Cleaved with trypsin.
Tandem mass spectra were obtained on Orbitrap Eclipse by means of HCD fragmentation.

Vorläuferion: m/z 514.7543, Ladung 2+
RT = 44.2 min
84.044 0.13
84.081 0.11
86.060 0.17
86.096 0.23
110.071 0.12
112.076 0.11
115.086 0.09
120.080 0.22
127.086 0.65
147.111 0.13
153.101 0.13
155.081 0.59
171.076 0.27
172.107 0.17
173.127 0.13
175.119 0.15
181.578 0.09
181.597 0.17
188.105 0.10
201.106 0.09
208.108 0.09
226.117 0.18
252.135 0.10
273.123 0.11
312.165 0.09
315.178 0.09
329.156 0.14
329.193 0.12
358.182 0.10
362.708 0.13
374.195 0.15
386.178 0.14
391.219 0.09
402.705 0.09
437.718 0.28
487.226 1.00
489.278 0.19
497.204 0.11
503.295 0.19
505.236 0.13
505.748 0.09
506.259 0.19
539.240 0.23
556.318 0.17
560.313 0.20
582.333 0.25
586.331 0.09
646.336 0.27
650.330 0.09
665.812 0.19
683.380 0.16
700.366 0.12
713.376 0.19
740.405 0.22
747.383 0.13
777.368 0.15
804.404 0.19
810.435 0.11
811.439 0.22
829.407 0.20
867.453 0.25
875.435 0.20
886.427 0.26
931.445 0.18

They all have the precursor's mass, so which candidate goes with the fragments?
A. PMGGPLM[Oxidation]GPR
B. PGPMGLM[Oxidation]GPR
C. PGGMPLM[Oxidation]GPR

PGPMGLM[Oxidation]GPR, candidate B. Tally of matched b and y ions: 3 for A, 8 for B and 5 for C.

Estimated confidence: fairly high
Fragment assignments:
175.12: y1 +R
329.19: y3 +GP
646.34: y6 +GLM[Oxidation]
777.37: y7 +M
437.72: y8^2+ +P
931.45: y9 +G
155.08: b2 +PG
252.14: b3 +P
312.17: y3-17
582.33: y6-64
713.38: y7-64
867.45: y9-64
127.09: a2
505.75: p-18^2+
86.10: imm(L/I)